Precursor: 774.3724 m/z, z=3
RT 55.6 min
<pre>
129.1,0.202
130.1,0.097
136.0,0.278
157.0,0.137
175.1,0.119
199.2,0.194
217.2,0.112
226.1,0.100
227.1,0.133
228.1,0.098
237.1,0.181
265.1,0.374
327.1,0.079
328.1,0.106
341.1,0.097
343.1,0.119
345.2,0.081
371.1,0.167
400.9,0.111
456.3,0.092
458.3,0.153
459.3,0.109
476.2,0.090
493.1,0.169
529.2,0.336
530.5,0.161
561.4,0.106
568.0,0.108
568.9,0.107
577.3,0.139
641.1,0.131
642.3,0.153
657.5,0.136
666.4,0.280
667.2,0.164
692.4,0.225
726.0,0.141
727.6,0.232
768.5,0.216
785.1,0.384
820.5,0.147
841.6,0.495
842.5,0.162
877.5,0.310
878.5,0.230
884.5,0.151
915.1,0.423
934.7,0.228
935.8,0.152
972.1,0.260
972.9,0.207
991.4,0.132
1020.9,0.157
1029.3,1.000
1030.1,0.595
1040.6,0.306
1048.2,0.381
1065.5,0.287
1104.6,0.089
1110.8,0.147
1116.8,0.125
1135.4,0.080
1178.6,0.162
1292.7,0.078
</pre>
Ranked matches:
1. TM[Dioxidation]NNFLDREQYGQYALAVR [0.90]
Modified residues: dioxidation on M2 | Molecular formula: C100H153N29O33S | Calculated monoisotopic mass: 2320.0906 Da | Mass error: +2.0 ppm | Bonds covered: 16 of 18 | Source protein: Desmoglein-1 (DSG1, Q02413) | Residues the ladder does not order: R8-E9, A17-V18
Peak identities:
<pre>
129.1,0.202 = unknown
130.1,0.097 = unknown
136.0,0.278 = immonium Y
157.0,0.137 = unknown
175.1,0.119 = y1
199.2,0.194 = unknown
217.2,0.112 = unknown
226.1,0.100 = unknown
227.1,0.133 = unknown
228.1,0.098 = unknown
237.1,0.181 = a2
265.1,0.374 = b2
327.1,0.079 = y3-H2O
328.1,0.106 = unknown
341.1,0.097 = unknown
343.1,0.119 = unknown
345.2,0.081 = y3
371.1,0.167 = unknown
400.9,0.111 = unknown
456.3,0.092 = unknown
458.3,0.153 = y4
459.3,0.109 = unknown
476.2,0.090 = b4-NH3
493.1,0.169 = b4
529.2,0.336 = y5
530.5,0.161 = unknown
561.4,0.106 = y14+++
568.0,0.108 = unknown
568.9,0.107 = unknown
577.3,0.139 = b9++
641.1,0.131 = unknown
642.3,0.153 = unknown
657.5,0.136 = unknown
666.4,0.280 = unknown
667.2,0.164 = unknown
692.4,0.225 = y6
726.0,0.141 = unknown
727.6,0.232 = y12++
768.5,0.216 = prec-H2O+++
785.1,0.384 = y13++
820.5,0.147 = y7
841.6,0.495 = y14++
842.5,0.162 = unknown
877.5,0.310 = y8
878.5,0.230 = unknown
884.5,0.151 = unknown
915.1,0.423 = y15++
934.7,0.228 = unknown
935.8,0.152 = unknown
972.1,0.260 = y16++
972.9,0.207 = unknown
991.4,0.132 = unknown
1020.9,0.157 = unknown
1029.3,1.000 = y17++
1030.1,0.595 = unknown
1040.6,0.306 = y9
1048.2,0.381 = unknown
1065.5,0.287 = unknown
1104.6,0.089 = unknown
1110.8,0.147 = y18++
1116.8,0.125 = unknown
1135.4,0.080 = b9-H2O
1178.6,0.162 = unknown
1292.7,0.078 = unknown
</pre>

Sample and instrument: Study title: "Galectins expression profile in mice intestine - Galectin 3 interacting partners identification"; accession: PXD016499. The sample was sourced from Mus musculus. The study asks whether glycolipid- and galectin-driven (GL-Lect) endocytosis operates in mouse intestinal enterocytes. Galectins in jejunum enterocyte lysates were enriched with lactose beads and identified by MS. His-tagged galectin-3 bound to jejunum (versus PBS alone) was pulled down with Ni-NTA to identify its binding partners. Experimental condition: strain: C57BL/6; material: jejunum enterocytes. Digestion protease: trypsin. Ions fragmented via HCD. Fragment tolerance: 0.5 m/z.